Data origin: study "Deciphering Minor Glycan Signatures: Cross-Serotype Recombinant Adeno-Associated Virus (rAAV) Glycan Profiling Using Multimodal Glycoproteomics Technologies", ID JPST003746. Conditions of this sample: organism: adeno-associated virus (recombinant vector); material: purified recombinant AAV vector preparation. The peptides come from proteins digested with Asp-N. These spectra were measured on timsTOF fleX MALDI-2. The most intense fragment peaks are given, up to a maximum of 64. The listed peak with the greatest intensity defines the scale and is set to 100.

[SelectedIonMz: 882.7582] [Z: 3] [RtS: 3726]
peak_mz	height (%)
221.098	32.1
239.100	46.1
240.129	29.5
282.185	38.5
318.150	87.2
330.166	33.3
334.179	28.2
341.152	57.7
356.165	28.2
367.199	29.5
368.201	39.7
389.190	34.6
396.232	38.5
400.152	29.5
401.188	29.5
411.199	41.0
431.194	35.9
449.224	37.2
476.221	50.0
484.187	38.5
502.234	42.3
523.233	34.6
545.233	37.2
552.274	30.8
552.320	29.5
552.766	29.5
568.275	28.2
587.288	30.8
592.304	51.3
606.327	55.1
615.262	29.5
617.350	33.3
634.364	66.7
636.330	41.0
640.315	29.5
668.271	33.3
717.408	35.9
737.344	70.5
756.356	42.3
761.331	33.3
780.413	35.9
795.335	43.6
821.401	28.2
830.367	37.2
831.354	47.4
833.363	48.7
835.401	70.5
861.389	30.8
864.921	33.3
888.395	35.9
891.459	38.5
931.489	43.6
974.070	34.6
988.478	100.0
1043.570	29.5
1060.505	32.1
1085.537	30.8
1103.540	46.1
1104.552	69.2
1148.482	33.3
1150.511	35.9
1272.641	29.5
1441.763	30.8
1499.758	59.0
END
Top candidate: DPQPLGEPPATPAAVGPTTMASGGGAPMA
Confidence: low, 60%
Peak labels: 318.150 [y3], 737.344 [b7], 341.152 [b3], 831.354 [y10-H2O], 1103.540 [b11], 389.190 [y4], 221.098 [y2], 1085.537 [b11-H2O], 1441.763 [b15]